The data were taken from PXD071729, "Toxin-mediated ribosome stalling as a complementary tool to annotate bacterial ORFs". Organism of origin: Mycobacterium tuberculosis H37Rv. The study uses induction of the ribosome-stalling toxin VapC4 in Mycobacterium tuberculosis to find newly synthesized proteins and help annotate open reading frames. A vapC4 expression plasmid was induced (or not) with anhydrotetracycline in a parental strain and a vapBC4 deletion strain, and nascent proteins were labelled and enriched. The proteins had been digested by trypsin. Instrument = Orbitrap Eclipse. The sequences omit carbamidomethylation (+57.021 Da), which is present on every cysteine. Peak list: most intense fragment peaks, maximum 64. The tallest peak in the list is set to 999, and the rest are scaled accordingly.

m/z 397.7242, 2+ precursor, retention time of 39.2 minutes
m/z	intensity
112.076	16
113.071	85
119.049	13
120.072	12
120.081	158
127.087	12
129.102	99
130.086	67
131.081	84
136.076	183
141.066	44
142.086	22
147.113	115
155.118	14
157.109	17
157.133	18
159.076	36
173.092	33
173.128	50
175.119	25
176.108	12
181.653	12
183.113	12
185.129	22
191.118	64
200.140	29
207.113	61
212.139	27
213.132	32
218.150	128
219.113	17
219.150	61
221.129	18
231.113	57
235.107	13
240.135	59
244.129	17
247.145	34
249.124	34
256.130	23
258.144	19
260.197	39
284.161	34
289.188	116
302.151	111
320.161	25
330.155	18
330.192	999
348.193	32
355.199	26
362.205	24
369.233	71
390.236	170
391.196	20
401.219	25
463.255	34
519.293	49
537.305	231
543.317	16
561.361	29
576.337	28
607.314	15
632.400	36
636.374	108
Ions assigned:
y1 +K 147.113
y2 +A 218.150
y3 +A 289.188
y4 +T 390.236
y5 +F 537.305
y6 +V 636.374
b2 +GT 159.076
b3 +V 258.144
y1-H2O 129.102
y1-NH3 130.086
y2-H2O 200.140
y5-H2O 519.293
b2-H2O 141.066
b3-H2O 240.135
a2 131.081
int. TAA 244.129
int. FTA-H2O 302.151
int. FTA 320.161
int. TVF 348.193
int. FTAA 391.196
imm F 120.081
Putative peptide: GTVFTAAK
Conf.: almost certain
Modified residues: none
Elemental formula: C36H59N9O11
Precursor error: +0.6 ppm
Share of listed intensity explained: 42%
Bond coverage: 6 of 7
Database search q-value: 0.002
From protein: Possible iron-regulated short-chain dehydrogenase/reductase (Rv3224, O05842)
Residues: 47-54
Species: Mycobacterium tuberculosis
Observed mass: 793.434 Da
Specificity: one end was not made by the enzyme